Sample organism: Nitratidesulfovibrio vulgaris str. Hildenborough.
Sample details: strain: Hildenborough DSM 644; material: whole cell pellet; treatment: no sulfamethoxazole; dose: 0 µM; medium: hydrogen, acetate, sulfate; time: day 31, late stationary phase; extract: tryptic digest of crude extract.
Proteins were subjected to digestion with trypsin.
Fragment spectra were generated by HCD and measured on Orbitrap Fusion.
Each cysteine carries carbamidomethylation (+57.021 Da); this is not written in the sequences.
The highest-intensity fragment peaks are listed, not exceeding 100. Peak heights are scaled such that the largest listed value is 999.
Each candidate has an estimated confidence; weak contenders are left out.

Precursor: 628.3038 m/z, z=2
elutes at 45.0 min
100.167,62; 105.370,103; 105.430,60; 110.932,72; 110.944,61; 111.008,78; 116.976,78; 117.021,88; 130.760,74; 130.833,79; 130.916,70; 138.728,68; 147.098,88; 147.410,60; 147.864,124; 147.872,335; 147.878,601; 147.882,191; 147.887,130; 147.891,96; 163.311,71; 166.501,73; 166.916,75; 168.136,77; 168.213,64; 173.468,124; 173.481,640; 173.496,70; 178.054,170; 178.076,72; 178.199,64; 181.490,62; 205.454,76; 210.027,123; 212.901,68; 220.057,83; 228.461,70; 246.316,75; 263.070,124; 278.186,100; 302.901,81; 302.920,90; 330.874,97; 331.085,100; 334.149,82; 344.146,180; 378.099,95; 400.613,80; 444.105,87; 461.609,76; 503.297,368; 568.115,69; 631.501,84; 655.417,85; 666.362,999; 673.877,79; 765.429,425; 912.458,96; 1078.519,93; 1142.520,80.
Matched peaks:
y4: 503.297
y5 +Y: 666.362
y6 +V: 765.429
y7 +M(+15.99): 912.458
y9 +DD: 1142.520
b3 +LDD: 344.146
y9-CH4SO: 1078.519
internal-DDM(+15.99): 378.099
Best candidate: LDDM(+15.99)VYSQLR
Conf.: near certain
Modifications: oxidation on M4
Error: +1.3 ppm
Bonds covered: 5 of 9
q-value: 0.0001
Taxon: Nitratidesulfovibrio vulgaris
Measured neutral mass: 1254.593 Da